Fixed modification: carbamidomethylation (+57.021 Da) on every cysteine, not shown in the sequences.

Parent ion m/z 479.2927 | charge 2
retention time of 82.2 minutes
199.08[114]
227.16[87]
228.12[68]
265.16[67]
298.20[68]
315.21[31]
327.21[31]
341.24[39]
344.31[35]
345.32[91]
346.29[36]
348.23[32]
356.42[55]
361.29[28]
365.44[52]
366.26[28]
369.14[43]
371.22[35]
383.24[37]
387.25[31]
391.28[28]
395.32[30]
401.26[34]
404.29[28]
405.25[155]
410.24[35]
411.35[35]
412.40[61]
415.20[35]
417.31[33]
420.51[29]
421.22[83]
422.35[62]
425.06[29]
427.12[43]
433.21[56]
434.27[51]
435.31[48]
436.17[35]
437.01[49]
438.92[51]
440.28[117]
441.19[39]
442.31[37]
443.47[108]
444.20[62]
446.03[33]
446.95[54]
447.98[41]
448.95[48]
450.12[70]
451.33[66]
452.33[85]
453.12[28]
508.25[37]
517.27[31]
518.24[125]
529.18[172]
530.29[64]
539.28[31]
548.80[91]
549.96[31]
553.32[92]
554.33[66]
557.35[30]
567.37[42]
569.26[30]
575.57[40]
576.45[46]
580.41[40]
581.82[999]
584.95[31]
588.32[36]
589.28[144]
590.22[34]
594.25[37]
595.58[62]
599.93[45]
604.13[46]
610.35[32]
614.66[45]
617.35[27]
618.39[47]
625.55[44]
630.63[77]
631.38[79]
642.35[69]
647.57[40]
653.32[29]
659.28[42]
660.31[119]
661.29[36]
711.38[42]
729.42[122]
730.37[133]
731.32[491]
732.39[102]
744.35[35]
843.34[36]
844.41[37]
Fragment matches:
m/z 199.08: a2+
m/z 227.16: b2+
m/z 298.20: b3+
m/z 348.23: y2+
m/z 369.14: b4+
m/z 405.25: y3+
m/z 440.28: b5+
m/z 441.19: b5+ iso1
m/z 518.24: y4+
m/z 553.32: b6+
m/z 589.28: y5+
m/z 590.22: y5+ iso1
m/z 610.35: b7+
m/z 660.31: y6+
m/z 661.29: y6+ iso1
m/z 731.32: y7+
m/z 732.39: y7+ iso1
m/z 844.41: y8+
Rank 1: LLAAALGYR[Label:13C(6)15N(4)] (confidence 99%)
Modifications: a heavy SILAC label on R9
Monoisotopic mass: 956.5683 Da
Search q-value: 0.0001

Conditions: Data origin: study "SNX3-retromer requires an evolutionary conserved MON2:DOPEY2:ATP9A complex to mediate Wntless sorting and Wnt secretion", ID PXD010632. The sample was obtained from Homo sapiens. Sample conditions: strain: RPE-1; material: cell lysate; extract: GFP nanotrap immunoprecipitation; silac channels: GFP (light), GFP-SNX3 (medium), GFP-SNX12 (heavy). Peptides were generated by digestion with trypsin. Instrument = LTQ Orbitrap Velos; fragmentation = CID. Low-resolution MS/MS; allow 0.5 m/z on fragment masses.